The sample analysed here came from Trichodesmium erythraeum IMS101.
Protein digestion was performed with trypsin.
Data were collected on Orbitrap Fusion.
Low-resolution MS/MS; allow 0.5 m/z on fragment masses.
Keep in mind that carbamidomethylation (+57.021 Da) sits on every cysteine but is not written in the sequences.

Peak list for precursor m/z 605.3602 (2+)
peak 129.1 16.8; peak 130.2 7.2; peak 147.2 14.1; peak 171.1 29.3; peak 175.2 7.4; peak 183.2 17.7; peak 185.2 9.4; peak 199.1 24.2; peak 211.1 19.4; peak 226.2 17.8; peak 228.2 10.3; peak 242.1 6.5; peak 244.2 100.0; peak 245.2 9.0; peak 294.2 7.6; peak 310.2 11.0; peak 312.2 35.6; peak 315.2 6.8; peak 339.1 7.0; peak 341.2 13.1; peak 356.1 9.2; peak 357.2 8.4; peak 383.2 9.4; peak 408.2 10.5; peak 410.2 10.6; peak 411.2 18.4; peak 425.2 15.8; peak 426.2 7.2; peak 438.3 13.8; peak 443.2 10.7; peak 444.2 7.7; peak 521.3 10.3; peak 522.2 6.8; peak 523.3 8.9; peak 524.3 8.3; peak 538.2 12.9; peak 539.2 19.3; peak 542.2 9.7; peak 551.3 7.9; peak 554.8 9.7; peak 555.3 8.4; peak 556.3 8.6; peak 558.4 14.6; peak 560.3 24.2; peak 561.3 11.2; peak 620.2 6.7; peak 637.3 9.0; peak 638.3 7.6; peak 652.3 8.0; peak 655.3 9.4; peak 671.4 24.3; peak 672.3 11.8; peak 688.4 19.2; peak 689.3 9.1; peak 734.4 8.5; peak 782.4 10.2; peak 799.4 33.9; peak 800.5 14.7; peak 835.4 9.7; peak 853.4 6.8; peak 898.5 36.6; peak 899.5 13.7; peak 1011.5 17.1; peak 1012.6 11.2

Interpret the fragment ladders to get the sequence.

Precursor m/z = 605.3602, charge = 2+, neutral mass = 1208.706 Da.

y series, C-terminal end first, starting from the mass of water plus a proton (19.018):
y1 147.2: +128.2 = K/Q
y2 244.2: +97.0 = P
y3 357.2: +113.0 = L/I
y4 444.2: +87.0 = S
y5 558.4: +114.2 = N
y6 671.4: +113.0 = L/I
y7 799.4: +128.0 = K/Q
y8 898.5: +99.1 = V
y9 1011.5: +113.0 = L/I
MH+ exceeds the last y ion by 198.2, corresponding to maybe P + T, or V + V; order not shown

b series (read from the N-terminus; start 1.007, a proton):
b2 199.1: +198.1 = maybe P + T, or V + V; order not shown
b3 312.2: +113.1 = L/I
b4 411.2: +99.0 = V
b5 539.2: +128.0 = K/Q
b6 652.3: +113.1 = L/I
b8 853.4: +201.1 = maybe N + S; order not shown
The whole peptide (MH+ - H2O) lies 338.3 above the last b ion, matching unidentified residues

Putting the steps together: [198.1 Da]LV(K/Q)LNSLP(K/Q). This is not a full sequence. L stands for leucine or isoleucine, which have the same mass.

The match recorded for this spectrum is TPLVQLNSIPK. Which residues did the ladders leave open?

198.1 = TP (calculated 198.100)
The whole peptide comes to 1208.713 Da, against 1208.706 measured.

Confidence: 90%
Peaks accounted for: 129.1 is y1-18, 147.2 is y1, 171.1 is a2, 199.1 is b2, 226.2 is y2-18, 244.2 is y2, 294.2 is b3-18, 312.2 is b3, 339.1 is y3-18, 357.2 is y3, 383.2 is a4, 411.2 is b4, 444.2 is y4, 521.3 is b5-18, 539.2 is b5, 554.8 is y10^2+, 558.4 is y5, 652.3 is b6, 671.4 is y6, 672.3 is y6 isotope, 782.4 is y7-17, 799.4 is y7, 800.5 is y7 isotope, 835.4 is b8-18, 853.4 is b8, 898.5 is y8, 899.5 is y8 isotope, 1011.5 is y9, 1012.6 is y9 isotope